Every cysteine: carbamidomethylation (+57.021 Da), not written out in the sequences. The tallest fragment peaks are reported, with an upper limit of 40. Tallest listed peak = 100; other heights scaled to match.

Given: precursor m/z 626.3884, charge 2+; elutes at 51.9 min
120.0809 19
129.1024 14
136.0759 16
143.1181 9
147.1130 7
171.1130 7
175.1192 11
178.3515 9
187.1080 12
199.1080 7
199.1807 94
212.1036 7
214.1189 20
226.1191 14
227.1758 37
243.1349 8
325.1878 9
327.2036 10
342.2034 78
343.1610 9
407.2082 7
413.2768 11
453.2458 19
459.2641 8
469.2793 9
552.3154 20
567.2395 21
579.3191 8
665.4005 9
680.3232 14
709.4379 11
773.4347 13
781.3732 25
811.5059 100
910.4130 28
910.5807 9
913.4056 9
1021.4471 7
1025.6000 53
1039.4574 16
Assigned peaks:
y1: 147.11
y7: 811.51
y8: 910.58
y9: 1025.60
b2: 227.18
b3: 342.20
y1-H2O: 129.10
a2: 199.18
int. PN: 212.10
int. PNL: 325.19
int. PNLQ: 453.25
int. PNLQV: 552.32
int. PNLQVI: 665.40
Match: LIDVPNLQVIK
Probability: 75%
Could also be: another sequence or form - 25%
Precursor neutral mass: 1250.762 Da

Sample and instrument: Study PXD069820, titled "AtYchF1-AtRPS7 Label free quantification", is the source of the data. The sample material stems from Arabidopsis thaliana. Experimental condition: material: whole seedlings; time: 11 days old. The digest was prepared with trypsin. Instrument used: Orbitrap Fusion Lumos. Fragmentation used: HCD.